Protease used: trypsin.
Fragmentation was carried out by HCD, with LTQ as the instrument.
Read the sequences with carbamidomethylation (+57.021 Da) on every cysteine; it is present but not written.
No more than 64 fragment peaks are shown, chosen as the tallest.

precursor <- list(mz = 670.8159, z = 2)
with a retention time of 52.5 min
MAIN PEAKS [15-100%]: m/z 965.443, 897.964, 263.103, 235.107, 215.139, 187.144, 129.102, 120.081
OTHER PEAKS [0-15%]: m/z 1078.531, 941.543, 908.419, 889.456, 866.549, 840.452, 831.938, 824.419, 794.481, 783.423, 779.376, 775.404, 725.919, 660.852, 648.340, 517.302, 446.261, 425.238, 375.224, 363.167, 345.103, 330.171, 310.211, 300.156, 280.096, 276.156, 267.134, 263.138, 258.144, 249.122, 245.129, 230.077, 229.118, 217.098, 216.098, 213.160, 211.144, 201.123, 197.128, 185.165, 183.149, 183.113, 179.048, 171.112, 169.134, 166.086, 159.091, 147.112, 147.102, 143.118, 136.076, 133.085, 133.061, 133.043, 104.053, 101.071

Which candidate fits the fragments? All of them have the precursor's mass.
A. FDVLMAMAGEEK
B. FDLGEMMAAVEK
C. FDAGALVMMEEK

The peptide is FDLGEMMAAVEK (B). Matching the b and y ions to the spectrum gives 4 for A, 11 for B and 4 for C.

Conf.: 0.99
Labelled peaks:
  147.112 y1 +K
  276.156 y2 +E
  375.224 y3 +V
  446.261 y4 +A
  517.302 y5 +A
  648.340 y6 +M
  779.376 y7 +M
  908.419 y8 +E
  965.443 y9 +G
  1078.531 y10 +L
  263.103 b2 +FD
  129.102 y1-H2O
  258.144 y2-H2O
  235.107 a2
  300.156 internal LGE
  104.053 imm(M)
  120.081 imm(F)